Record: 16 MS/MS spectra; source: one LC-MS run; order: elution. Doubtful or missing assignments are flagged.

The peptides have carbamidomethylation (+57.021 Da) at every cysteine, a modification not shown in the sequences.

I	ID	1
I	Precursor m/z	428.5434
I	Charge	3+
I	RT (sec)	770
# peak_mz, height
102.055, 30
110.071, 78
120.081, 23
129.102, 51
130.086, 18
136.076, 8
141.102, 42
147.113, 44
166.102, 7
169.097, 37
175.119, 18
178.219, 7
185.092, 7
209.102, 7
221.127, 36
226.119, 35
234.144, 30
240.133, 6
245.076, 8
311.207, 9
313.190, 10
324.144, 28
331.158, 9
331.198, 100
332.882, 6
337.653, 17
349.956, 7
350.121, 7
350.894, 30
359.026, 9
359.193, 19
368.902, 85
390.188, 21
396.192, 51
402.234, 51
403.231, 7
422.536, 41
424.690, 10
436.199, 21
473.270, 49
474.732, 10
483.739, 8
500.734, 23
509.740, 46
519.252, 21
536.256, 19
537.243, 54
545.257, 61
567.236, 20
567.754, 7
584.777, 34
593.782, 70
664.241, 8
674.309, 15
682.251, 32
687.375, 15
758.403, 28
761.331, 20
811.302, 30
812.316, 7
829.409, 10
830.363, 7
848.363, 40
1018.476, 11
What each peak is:
y1 +R	175.119
y3 +CT	436.199
y4 +T	537.243
y5 +H	674.309
y5++	337.653
y6 +S	761.331
y7 +S	848.363
y7++	424.690
y9 +GL	1018.476
y9++	509.740
y10++ +A	545.257
y11++ +P	593.782
y11+++	396.192
y7-H2O	830.363
y9-H2O++	500.734
y10-H2O++	536.256
y11-H2O++	584.777
parent-H2O+++	422.536
internal PAG	226.119
imm(H)	110.071
Candidates, best first:
- PPAGLSSHTCTR 0.99
Formula: C52H86N18O18S; Intensity explained: 40%; Measured neutral mass: 1282.608 Da

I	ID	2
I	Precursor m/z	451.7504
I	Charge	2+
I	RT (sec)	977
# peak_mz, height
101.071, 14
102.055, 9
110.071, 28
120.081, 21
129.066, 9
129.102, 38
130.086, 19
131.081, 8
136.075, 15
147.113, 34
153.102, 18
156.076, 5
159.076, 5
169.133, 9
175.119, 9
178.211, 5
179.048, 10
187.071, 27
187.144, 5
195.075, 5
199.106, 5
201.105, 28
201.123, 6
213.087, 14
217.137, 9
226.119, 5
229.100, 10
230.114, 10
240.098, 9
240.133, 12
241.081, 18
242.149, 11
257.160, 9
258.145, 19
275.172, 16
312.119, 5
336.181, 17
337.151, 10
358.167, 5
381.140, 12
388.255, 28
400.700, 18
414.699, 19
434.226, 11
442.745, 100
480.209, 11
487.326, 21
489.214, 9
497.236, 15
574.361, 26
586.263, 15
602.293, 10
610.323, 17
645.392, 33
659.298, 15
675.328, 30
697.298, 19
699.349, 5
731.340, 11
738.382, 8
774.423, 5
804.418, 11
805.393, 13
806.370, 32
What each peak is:
y1 +K	147.113
y2 +Q	275.172
y3 +L	388.255
y4 +V	487.326
y5 +S	574.361
y6 +A	645.392
y7 +E	774.423
y1-H2O	129.102
y1-NH3	130.086
y2-H2O	257.160
y2-NH3	258.145
b2-H2O	240.098
b2-NH3	241.081
b3-NH3	312.119
b5-H2O	497.236
b6-H2O	610.323
b7-H2O	738.382
a1	101.071
a2	230.114
parent-H2O++	442.745
imm(E)	102.055
Candidates, best first:
- QEASVLQK 0.99
Formula: C38H67N11O14; Intensity explained: 45%; Measured neutral mass: 901.486 Da

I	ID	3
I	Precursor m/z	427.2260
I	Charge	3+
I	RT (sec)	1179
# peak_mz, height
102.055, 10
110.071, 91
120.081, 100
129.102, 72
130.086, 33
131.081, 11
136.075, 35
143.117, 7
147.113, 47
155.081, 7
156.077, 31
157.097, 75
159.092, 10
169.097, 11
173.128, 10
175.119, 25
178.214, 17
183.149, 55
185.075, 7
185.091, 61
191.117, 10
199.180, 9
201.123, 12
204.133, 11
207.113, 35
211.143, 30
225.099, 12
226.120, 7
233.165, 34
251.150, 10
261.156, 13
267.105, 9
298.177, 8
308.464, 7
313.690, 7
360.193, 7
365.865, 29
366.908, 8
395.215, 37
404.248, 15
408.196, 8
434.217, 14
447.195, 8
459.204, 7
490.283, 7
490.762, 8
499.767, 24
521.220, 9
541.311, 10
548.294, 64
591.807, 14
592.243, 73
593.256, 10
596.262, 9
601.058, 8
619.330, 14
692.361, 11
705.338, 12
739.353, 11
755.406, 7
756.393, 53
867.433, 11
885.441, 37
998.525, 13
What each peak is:
y1 +K	147.113
y2 +G	204.133
y4 +SL	404.248
y5 +H	541.311
y7 +TN	756.393
y8 +E	885.441
y9 +L	998.525
y9++	499.767
y10++ +P	548.294
y10+++	365.865
y11++ +S	591.807
b2 +PS	185.091
b7	739.353
y1-H2O	129.102
y1-NH3	130.086
y8-H2O	867.433
y8-H2O++	434.217
y9-H2O++	490.762
a2	157.097
internal SL-CO	173.128
internal PL-CO	183.149
internal SL	201.123
internal PL	211.143
internal HS	225.099
internal SPL	298.177
imm(E)	102.055
imm(H)	110.071
Candidates, best first:
- PSPLETNHSLGK 0.99
Formula: C55H90N16O19; Intensity explained: 57%; Measured neutral mass: 1278.656 Da

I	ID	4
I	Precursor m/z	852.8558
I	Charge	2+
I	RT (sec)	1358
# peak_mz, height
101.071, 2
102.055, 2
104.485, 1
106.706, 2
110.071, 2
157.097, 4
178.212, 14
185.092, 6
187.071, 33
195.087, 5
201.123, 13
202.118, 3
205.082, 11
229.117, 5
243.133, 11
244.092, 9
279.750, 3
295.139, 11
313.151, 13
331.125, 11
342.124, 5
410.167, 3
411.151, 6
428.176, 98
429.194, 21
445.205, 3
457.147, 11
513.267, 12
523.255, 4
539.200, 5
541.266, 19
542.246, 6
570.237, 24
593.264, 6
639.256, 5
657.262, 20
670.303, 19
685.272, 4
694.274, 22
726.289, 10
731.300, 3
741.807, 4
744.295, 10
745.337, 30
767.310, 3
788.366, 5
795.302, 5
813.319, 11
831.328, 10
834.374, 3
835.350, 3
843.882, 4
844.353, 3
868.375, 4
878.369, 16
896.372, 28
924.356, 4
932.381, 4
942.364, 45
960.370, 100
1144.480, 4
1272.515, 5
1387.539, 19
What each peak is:
y2 +EG	205.082
y7	745.337
b2 +GH	195.087
b3 +M(+15.99)	342.124
b4 +D	457.147
b5 +L	570.237
b6 +S	657.262
b7 +S	744.295
b8 +S	831.328
b9 +E	960.370
b12 +PSQ	1272.515
b13 +D	1387.539
b13++	694.274
y2-H2O	187.071
b6-CH4SO	593.264
b6-H2O	639.256
b7-H2O	726.289
b8-H2O	813.319
b9-CH4SO	896.372
b9-H2O	942.364
b13-H2O++	685.272
b14-H2O++	741.807
a5	542.246
a9	932.381
internal PS-CO	157.097
internal PS	185.092
internal LS	201.123
internal DL	229.117
internal IE	243.133
internal QD	244.092
internal PSQ-H2O	295.139
internal PSQ	313.151
internal SQD	331.125
internal PSQD	428.176
internal PSQDI	541.266
internal PSQDIE	670.303
imm(Q)	101.071
imm(E)	102.055
imm(H)	110.071
Candidates, best first:
- GHM(+15.99)DLSSSEPSQDIEG 0.99
Formula: C67H105N19O31S; Intensity explained: 83%; Measured neutral mass: 1703.697 Da

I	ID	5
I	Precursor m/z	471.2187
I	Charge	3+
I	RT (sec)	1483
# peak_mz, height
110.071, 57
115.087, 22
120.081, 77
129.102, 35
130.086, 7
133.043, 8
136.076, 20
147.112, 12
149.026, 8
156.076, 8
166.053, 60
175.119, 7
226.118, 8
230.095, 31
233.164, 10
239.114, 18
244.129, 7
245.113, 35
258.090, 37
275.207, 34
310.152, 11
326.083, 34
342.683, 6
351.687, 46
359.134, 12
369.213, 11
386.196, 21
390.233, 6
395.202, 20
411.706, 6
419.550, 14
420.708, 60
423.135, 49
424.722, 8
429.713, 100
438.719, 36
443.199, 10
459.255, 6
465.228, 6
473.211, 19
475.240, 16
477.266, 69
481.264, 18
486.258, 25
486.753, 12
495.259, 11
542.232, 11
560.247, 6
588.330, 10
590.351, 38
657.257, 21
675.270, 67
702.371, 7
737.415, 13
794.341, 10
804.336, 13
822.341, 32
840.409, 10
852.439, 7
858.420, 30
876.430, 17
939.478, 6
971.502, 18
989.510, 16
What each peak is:
y1 +M(+15.99)	166.053
y2 +C	326.083
y3 +P	423.135
b4	475.240
b5 +L	588.330
b6 +N	702.371
b6++	351.687
b7++ +S	395.202
b8 +S	876.430
b8++	438.719
b9 +I	989.510
b9++	495.259
y3-CH4SO	359.134
b6-H2O++	342.683
b7-H2O++	386.196
b8-H2O	858.420
b8-H2O++	429.713
b9-H2O	971.502
b9-H2O++	486.258
internal PC-CO	230.095
internal PC	258.090
imm(H)	110.071
imm(C(cam))	133.043
b9-H2O++ M+1	486.753
Candidates, best first:
- HSLHLNSSIPCM(+15.99) 0.99
Formula: C58H94N18O19S2; Intensity explained: 46%; Measured neutral mass: 1410.634 Da

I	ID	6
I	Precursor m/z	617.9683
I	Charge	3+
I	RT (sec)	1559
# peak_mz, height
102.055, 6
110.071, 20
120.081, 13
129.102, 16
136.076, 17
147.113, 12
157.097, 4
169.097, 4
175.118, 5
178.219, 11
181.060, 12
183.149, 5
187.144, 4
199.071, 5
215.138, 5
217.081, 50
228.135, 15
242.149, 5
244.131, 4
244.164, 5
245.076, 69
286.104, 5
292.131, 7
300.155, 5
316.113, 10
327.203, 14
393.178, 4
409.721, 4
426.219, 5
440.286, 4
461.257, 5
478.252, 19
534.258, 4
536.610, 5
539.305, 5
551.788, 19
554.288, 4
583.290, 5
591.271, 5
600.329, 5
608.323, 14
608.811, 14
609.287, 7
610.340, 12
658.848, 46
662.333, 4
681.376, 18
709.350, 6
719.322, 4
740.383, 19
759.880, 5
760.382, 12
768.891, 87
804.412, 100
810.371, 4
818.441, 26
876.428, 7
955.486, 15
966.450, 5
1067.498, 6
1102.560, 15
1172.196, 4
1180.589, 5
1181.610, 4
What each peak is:
y1 +R	175.118
y3 +HN	426.219
y4 +L	539.305
y5 +A	610.340
y6 +A	681.376
y7 +H	818.441
y7++	409.721
y8 +H	955.486
y8++	478.252
y9 +F	1102.560
y9++	551.788
y10++ +I	608.323
y11++ +T	658.848
y12++ +Y	740.383
y13++ +G	768.891
y14++ +A	804.412
y14+++	536.610
b2 +DE	245.076
b3 +A	316.113
y13-H2O++	759.880
y13-NH3++	760.382
a2	217.081
internal TI-CO	187.144
internal TI	215.138
internal AGY	292.131
internal AGYT	393.178
imm(E)	102.055
imm(H)	110.071
imm(F)	120.081
imm(Y)	136.076
Candidates, best first:
- DEAGYTIFHHAALHNR 0.99
Formula: C82H118N26O24; Intensity explained: 74%; Measured neutral mass: 1850.883 Da

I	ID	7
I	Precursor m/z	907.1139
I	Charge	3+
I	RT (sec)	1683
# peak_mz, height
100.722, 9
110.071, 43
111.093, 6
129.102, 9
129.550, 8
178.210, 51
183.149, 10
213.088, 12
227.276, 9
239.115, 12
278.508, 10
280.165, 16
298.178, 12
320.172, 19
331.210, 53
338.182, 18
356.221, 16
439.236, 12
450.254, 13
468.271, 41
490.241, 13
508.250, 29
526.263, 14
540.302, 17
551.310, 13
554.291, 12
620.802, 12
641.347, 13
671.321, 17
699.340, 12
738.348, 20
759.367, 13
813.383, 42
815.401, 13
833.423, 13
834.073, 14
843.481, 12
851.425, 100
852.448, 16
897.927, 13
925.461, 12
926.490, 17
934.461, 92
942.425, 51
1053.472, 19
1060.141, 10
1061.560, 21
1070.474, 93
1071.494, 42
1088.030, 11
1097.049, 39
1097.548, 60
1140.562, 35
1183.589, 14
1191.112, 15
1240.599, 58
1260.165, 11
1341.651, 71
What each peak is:
y3 +GVR	331.210
y4 +H	468.271
y6 +CA	699.340
y7 +N	813.383
y8 +E	942.425
y9 +Q	1070.474
y10 +I	1183.589
y11 +G	1240.599
y11++	620.802
y12 +T	1341.651
y12++	671.321
y17++	934.461
y20++ +PDI	1097.049
y21++ +S	1140.562
y22++ +T	1191.112
b3 +ISH	338.182
b4 +T	439.236
b5 +S	526.263
b7 +PD	738.348
b8 +I	851.425
b10 +PL	1061.560
y4-H2O	450.254
y9-NH3	1053.472
y17-H2O++	925.461
y20-H2O++	1088.030
b3-H2O	320.172
b5-H2O	508.250
b8-H2O	833.423
b15-H2O++	759.367
internal PD	213.088
internal HT	239.115
internal PLS-H2O	280.165
internal PLS	298.178
imm(H)	110.071
y9 M+1	1071.494
y20++ M+1	1097.548
Candidates, best first:
- ISHTSPDIPLSTQTGIQENCAHGVR with an M+1 precursor 0.99
Formula: C113H184N36O40S; Intensity explained: 79%; Measured neutral mass: 2718.320 Da (M+1 peak)

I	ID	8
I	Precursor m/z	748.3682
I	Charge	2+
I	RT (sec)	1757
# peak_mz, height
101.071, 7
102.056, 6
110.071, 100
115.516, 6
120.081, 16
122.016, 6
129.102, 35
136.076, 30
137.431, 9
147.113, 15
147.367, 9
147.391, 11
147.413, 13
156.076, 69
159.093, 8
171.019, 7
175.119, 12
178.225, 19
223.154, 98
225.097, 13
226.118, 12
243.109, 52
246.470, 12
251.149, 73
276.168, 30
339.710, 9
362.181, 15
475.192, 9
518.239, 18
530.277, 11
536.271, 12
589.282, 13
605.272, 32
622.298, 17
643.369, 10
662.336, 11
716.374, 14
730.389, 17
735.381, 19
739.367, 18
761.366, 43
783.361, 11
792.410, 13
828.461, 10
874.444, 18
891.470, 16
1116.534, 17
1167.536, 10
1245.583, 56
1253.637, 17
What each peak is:
y1 +H	156.076
y2 +S	243.109
y4 +FQ	518.239
y5 +S	605.272
y7 +GV	761.366
y8 +L	874.444
y10 +NQ	1116.534
y11 +E	1245.583
b2 +HI	251.149
b5 +ENQ	622.298
b6 +L	735.381
b7 +G	792.410
b8 +V	891.470
b11 +SFQ	1253.637
y2-H2O	225.097
b3-H2O	362.181
b12-NH3++	662.336
a2	223.154
parent-H2O++	739.367
imm(Q)	101.071
imm(E)	102.056
imm(H)	110.071
imm(F)	120.081
Candidates, best first:
- HIENQLGVSFQSH 0.99
Formula: C65H98N20O21; Intensity explained: 67%; Measured neutral mass: 1494.722 Da

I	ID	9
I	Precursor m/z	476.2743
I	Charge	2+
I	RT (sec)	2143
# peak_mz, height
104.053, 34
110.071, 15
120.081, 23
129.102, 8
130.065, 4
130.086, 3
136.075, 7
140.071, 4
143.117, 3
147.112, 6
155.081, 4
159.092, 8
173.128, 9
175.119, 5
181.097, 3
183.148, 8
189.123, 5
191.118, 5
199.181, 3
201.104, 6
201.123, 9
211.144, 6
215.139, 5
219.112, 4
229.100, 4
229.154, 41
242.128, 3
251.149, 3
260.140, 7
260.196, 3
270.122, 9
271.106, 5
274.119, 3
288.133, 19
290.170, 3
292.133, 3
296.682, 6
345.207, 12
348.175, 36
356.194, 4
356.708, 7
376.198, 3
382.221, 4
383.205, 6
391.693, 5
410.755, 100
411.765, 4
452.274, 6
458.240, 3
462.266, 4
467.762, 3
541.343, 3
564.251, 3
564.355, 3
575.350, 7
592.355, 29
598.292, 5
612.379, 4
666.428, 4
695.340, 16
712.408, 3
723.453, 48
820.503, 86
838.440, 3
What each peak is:
y2 +PL	229.154
y6	666.428
y7 +G	723.453
y8 +P	820.503
y8++	410.755
b2 +MP	229.100
y2-H2O	211.144
a2	201.104
parent-NH3++	467.762
internal PG	155.081
internal PGAR	382.221
internal PGARPL	592.355
imm(M)	104.053
Candidates, best first:
- MPGARPLPL 0.98
Formula: C43H74N12O10S; Intensity explained: 52%; Measured neutral mass: 950.534 Da

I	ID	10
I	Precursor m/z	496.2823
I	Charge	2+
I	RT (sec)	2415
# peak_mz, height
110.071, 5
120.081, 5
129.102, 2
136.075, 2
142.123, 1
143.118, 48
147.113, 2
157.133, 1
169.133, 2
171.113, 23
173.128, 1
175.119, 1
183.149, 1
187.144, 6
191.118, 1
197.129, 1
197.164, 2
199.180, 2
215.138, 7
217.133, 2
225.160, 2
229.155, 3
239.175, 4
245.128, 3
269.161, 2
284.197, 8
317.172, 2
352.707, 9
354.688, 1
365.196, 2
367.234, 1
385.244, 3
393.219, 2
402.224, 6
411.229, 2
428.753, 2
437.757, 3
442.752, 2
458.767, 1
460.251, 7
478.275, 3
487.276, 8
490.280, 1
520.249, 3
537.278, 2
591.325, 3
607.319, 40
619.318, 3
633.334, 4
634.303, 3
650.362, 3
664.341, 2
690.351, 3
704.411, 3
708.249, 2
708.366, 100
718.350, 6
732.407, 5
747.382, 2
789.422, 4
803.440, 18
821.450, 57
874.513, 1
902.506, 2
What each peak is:
y4	460.251
y5 +F	607.319
y6 +T	708.366
y6++	354.688
y7 +L	821.450
y7++	411.229
b2 +GL	171.113
b3 +L	284.197
b4 +T	385.244
b7 +FRD	803.440
b7++	402.224
b8 +V	902.506
y6-H2O	690.351
y8-H2O++	458.767
b4-H2O	367.234
b7-H2O++	393.219
b8-H2O++	442.752
a2	143.118
a8	874.513
parent-H2O++	487.276
internal LT-CO	187.144
internal LT-H2O	197.129
internal LT	215.138
internal TFRD	520.249
imm(F)	120.081
Candidates, best first:
- GLLTFRDVA 0.99
Formula: C45H74N12O13; Intensity explained: 77%; Measured neutral mass: 990.550 Da

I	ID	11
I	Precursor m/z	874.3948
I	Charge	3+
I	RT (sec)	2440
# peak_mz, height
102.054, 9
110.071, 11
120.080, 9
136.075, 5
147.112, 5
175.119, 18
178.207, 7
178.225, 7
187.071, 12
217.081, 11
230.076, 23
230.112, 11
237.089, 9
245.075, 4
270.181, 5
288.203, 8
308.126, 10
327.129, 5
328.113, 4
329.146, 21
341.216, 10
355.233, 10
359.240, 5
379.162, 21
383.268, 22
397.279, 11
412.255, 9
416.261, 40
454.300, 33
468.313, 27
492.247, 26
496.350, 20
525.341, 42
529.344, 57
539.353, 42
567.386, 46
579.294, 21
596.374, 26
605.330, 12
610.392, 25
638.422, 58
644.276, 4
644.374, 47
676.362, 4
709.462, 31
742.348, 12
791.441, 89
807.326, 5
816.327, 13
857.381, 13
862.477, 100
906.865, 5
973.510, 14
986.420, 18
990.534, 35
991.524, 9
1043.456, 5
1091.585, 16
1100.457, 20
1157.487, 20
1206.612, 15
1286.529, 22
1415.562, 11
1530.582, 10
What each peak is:
y1 +R	175.119
y2 +L	288.203
y3 +A	359.240
y4 +G	416.261
y5 +I	529.344
y6 +D	644.374
y7 +F	791.441
y8 +A	862.477
y9 +Q	990.534
y10 +T	1091.585
y11 +D	1206.612
b6	742.348
b7 +D	857.381
b8 +E	986.420
b10 +GG	1100.457
b11 +G	1157.487
b12 +E	1286.529
b13 +E	1415.562
b14 +D	1530.582
b15++ +T	816.327
y9-NH3	973.510
b15-H2O++	807.326
b17-H2O++	906.865
internal EG	187.071
internal DT	217.081
internal TQ	230.112
internal DE	245.075
internal IGAL	355.233
imm(E)	102.054
imm(H)	110.071
imm(F)	120.080
imm(Y)	136.075
y9 M+1	991.524
Candidates, best first:
- NVIHYDDEGGGEEDTQAFDIGALR 0.99
Formula: C111H165N31O43; Intensity explained: 54%; Measured neutral mass: 2620.163 Da

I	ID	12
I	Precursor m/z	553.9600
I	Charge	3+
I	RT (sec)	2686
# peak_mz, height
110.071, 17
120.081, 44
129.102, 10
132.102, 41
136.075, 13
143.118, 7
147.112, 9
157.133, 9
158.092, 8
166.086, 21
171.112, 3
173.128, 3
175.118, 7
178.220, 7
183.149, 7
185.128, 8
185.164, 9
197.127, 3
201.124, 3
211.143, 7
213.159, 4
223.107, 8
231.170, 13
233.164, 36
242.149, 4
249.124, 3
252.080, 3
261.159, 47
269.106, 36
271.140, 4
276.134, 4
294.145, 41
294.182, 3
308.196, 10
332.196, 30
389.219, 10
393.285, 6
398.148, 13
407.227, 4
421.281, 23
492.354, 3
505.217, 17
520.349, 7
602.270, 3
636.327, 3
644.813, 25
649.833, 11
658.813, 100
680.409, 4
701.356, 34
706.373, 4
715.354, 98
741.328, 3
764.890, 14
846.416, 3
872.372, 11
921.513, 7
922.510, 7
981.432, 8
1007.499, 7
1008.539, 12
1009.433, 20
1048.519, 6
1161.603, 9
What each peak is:
y1 +L	132.102
y2 +V	231.170
b2 +MH	269.106
b3 +E	398.148
b7	872.372
b8 +H	1009.433
b8++	505.217
b10++ +PP	602.270
b11++ +L	658.813
b12++ +L	715.354
b13++ +V	764.890
y2-H2O	213.159
a8	981.432
internal PL-CO	183.149
internal PL	211.143
internal QF	276.134
internal PPL	308.196
internal PPLL	421.281
internal PPLLV	520.349
imm(H)	110.071
imm(F)	120.081
Candidates, best first:
- MHEQQFAHPPLLVL 0.99
Formula: C77H118N20O19S; Intensity explained: 52%; Measured neutral mass: 1658.858 Da

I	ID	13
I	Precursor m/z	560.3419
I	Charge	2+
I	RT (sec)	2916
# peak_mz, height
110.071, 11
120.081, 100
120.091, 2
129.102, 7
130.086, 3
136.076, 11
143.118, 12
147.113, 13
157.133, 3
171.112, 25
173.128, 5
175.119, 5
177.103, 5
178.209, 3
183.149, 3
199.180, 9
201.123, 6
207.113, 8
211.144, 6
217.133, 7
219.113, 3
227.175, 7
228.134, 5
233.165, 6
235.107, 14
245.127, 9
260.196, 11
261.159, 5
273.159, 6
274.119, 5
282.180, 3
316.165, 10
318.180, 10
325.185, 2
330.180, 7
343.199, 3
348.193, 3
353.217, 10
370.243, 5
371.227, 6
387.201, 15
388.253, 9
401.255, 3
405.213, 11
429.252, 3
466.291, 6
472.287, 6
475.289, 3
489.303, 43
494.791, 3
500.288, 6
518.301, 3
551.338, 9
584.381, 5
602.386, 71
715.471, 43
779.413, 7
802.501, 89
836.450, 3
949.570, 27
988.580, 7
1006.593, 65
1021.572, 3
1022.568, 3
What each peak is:
y1 +K	147.113
y2 +L	260.196
y3 +Q	388.253
y4 +T	489.303
y5 +L	602.386
y6 +I	715.471
y7 +S	802.501
y8 +F	949.570
y8++	475.289
y9 +G	1006.593
b2 +LG	171.112
b3 +F	318.180
b4 +S	405.213
b5 +I	518.301
y1-H2O	129.102
y1-NH3	130.086
y3-H2O	370.243
y3-NH3	371.227
y5-H2O	584.381
y9-H2O	988.580
y9-H2O++	494.791
b4-H2O	387.201
b5-H2O	500.288
a2	143.118
parent-H2O++	551.338
internal SI-CO	173.128
internal IL-CO	199.180
internal SI	201.123
internal FS-CO	207.113
internal IL	227.175
internal FS	235.107
internal LTQ-H2O	325.185
internal FSI-H2O	330.180
internal LTQ	343.199
internal FSI	348.193
imm(F)	120.081
Candidates, best first:
- LGFSILTQLK 0.99
Formula: C53H90N12O14; Intensity explained: 81%; Measured neutral mass: 1118.669 Da

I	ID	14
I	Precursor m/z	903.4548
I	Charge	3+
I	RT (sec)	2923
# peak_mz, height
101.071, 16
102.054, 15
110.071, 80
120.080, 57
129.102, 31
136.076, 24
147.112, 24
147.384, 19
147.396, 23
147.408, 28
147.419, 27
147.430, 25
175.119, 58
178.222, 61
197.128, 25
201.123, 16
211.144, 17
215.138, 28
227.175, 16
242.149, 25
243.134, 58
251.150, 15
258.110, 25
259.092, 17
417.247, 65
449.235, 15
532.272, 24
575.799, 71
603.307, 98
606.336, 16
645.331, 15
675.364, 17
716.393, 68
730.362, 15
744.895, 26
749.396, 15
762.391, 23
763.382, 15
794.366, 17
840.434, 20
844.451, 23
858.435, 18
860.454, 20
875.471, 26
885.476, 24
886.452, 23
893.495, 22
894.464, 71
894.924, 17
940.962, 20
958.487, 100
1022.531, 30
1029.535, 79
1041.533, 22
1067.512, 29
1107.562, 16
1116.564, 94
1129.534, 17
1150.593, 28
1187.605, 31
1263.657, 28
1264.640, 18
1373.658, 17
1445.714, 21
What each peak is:
y1 +R	175.119
y3 +LE	417.247
y4 +D	532.272
y5 +A	603.307
y6 +I	716.393
y7 +Q	844.451
y8 +N	958.487
y9 +A	1029.535
y10 +S	1116.564
y11 +A	1187.605
y13 +EE	1445.714
b5	606.336
b8 +SSL	893.495
b10 +QE	1150.593
b10++	575.799
b11 +L	1263.657
b15++	840.434
b6-H2O	675.364
b7-H2O	762.391
b7-NH3	763.382
b8-H2O	875.471
internal SL	201.123
internal EL-CO	215.138
internal LQ	242.149
internal EL	243.134
internal HL	251.150
internal QE	258.110
internal EE	259.092
imm(Q)	101.071
imm(E)	102.054
imm(H)	110.071
b11 M+1	1264.640
Candidates, best first:
- VQHLQSSLQELEEASANQIADLER 0.99
Formula: C113H186N34O43; Intensity explained: 61%; Measured neutral mass: 2707.343 Da

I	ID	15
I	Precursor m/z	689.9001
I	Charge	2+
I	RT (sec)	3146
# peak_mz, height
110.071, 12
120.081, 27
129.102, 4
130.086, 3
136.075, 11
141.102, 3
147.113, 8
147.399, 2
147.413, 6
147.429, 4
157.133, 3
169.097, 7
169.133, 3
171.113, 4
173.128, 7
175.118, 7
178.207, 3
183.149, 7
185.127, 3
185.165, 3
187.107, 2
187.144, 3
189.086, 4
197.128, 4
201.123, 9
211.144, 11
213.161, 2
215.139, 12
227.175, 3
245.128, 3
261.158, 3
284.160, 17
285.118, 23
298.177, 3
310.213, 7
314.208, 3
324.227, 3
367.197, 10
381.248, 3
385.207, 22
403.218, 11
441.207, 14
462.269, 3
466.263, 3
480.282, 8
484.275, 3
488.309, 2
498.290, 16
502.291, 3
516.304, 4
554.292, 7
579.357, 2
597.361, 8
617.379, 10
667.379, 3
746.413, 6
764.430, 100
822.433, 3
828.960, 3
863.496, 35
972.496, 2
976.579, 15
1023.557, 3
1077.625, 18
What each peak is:
y2 +HE	285.118
y4 +GV	441.207
y5 +L	554.292
y6 +L	667.379
y7 +P	764.430
y8 +V	863.496
y9 +L	976.579
y10 +T	1077.625
b2 +ST	189.086
b4 +LT	403.218
b5 +L	516.304
y7-H2O	746.413
b3-H2O	284.160
b4-H2O	385.207
b5-H2O	498.290
b6-H2O	597.361
a5	488.309
internal VP-CO	169.133
internal LG	171.113
internal PL-CO	183.149
internal LV-CO	185.165
internal TL-CO	187.144
internal VP	197.128
internal PL	211.144
internal LV	213.161
internal TL	215.139
internal LL	227.175
internal LVP	310.213
internal TLV	314.208
internal PLL	324.227
internal PLLG	381.248
internal PLLGVH	617.379
imm(H)	110.071
Candidates, best first:
- STLTLVPLLGVHE 0.99
Formula: C63H107N15O19; Intensity explained: 71%; Measured neutral mass: 1377.786 Da

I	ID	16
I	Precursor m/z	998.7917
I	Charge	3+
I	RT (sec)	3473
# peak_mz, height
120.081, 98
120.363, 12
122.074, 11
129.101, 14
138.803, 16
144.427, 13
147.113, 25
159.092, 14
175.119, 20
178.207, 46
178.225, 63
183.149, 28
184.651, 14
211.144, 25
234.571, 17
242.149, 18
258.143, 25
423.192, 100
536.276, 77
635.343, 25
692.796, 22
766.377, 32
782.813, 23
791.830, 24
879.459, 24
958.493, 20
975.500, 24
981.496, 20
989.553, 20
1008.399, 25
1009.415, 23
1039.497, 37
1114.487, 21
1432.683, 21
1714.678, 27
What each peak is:
y1 +K	147.113
y3 +M(+15.99)E	423.192
y4 +L	536.276
y5 +V	635.343
y6 +M	766.377
y7 +L	879.459
y8 +C	1039.497
b9	1008.399
b12++ +FQT	692.796
y1-H2O	129.101
y2-H2O	258.143
y8-CH4SO	975.500
b14-H2O++	791.830
imm(F)	120.081
b9 M+1	1009.415
Candidates, best first:
- SEGAHSYEFFQTSELLQ(+0.98)CLMVLM(+15.99)EK 0.35
- SEGAHSYEFFQTSELLQCLMVLM(+15.99)EK with an M+1 precursor 0.35
- SEGAHSYEFFQ(+0.98)TSELLQCLMVLM(+15.99)EK 0.20
Measured neutral mass: 2993.353 Da

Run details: Recorded for this sample: run type: standard; material: synthetic tryptic peptide pool. Precursors were fragmented using HCD; instrument: Orbitrap Fusion ETD. The peptides are synthetic standards.